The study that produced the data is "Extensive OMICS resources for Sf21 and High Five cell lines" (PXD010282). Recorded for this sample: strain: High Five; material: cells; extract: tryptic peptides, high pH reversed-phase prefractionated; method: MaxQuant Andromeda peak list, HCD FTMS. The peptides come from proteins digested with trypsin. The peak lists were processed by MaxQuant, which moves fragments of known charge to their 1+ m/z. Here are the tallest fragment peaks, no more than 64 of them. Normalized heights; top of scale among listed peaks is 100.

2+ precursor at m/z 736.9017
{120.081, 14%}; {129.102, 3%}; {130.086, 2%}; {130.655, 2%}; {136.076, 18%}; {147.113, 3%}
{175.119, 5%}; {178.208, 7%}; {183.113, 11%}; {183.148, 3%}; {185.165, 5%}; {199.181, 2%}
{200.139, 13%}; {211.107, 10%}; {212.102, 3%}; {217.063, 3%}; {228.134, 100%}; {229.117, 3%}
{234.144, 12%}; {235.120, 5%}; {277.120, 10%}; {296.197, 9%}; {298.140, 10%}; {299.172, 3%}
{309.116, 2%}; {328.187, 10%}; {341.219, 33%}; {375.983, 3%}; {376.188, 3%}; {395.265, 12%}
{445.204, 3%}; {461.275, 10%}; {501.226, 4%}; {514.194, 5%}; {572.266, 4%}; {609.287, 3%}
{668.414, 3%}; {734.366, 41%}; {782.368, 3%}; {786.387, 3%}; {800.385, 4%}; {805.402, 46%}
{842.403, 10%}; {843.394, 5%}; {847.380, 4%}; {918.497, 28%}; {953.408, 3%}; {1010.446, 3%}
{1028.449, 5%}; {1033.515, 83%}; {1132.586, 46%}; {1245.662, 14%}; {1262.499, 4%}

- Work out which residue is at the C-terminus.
  Residue: lysine (K).

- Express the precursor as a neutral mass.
  Take the m/z, subtract 1.00728, multiply what remains by 2, and you get 1471.789 Da.

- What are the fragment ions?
  147.113	y(1) +K
234.144	y(2) +S
461.275	y(4) +NI
734.366	y(7) +GSE
805.402	y(8) +A
918.497	y(9) +L
1033.515	y(10) +D
1132.586	y(11) +V
1245.662	y(12) +L
228.134	b(2) +LN
341.219	b(3) +L
129.102	y(1)-H2O
130.086	y(1)-NH3
211.107	b(2)-NH3
200.139	a(2)
229.117	int. DL
328.187	int. LVD

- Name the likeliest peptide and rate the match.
  LNLVDLAGSENISK
How sure: high, 99%
Competing matches: n/a

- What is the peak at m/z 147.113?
  The signal at m/z 147.113 corresponds to y(1), namely the last residue (K), charge 1+.

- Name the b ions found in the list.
  b2 and b3.